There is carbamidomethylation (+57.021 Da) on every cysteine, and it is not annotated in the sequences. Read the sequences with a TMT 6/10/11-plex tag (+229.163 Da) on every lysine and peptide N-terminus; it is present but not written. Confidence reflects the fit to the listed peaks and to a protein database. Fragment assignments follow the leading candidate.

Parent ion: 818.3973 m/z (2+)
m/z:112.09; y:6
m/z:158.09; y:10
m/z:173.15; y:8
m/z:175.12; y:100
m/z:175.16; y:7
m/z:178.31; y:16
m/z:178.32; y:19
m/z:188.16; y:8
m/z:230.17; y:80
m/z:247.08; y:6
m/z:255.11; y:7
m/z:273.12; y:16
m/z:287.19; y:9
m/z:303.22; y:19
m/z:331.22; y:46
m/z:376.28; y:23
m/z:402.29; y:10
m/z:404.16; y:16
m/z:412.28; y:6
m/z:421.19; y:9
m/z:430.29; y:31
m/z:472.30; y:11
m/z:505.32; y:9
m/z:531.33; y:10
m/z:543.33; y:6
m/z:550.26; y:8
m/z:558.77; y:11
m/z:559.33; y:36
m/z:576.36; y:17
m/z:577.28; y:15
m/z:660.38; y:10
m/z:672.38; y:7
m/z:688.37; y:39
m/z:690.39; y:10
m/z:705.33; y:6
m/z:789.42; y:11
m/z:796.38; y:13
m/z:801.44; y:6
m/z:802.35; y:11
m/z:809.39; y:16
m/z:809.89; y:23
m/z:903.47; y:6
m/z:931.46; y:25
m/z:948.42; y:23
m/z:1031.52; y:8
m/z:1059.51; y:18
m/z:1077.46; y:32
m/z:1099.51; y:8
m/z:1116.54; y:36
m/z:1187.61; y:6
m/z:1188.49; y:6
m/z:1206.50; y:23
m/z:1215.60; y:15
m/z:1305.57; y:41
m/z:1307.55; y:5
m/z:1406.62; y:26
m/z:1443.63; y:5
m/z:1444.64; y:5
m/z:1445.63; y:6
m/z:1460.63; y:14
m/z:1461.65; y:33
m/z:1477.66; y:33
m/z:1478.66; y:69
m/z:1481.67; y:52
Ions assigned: 175.12 [y1 +R] | 421.19 [y3 +MD] | 577.28 [y5 +GV] | 705.33 [y6 +Q] | 948.42 [y8 +EN] | 1077.46 [y9 +E] | 1206.50 [y10 +E] | 1305.57 [y11 +V] | 331.22 [b1 +T] | 430.29 [b2 +V] | 559.33 [b3 +E] | 688.37 [b4 +E] | 931.46 [b6 +EN] | 1059.51 [b7 +Q] | 1116.54 [b8 +G] | 1215.60 [b9 +V] | 158.09 [y1-NH3] | 273.12 [y2-NH3] | 404.16 [y3-NH3] | 802.35 [y7-NH3] | 1188.49 [y10-H2O] | 412.28 [b2-H2O] | 1099.51 [b8-NH3] | 1444.64 [b11-NH3] | 303.22 [a1] | 402.29 [a2] | 531.33 [a3] | 660.38 [a4] | 903.47 [a6] | 1031.52 [a7] | 1187.61 [a9] | 809.39 [prec-H2O 2+] | 809.89 [prec-NH3 2+] | 247.08 [internal-MD] | 112.09 [immonium R-NH3] | 230.17 [intact tag]
Ranking: {"TVEEENQGVMDR": "very high"}
Molecular formula: C63[13C]4H111N18[15N]O26S
Theoretical neutral mass: 1634.7773 Da
Observed mass: 1634.780 Da

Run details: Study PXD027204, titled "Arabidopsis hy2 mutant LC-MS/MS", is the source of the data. The material is from Arabidopsis thaliana. Experimental condition: strain: Col-4; material: seedlings; genotype: wild type; medium: half-strength Murashige and Skoog, 1% sucrose, agar; fraction: 5. Cleaved with trypsin. Tandem mass spectra were obtained on Orbitrap Fusion Lumos by means of HCD fragmentation.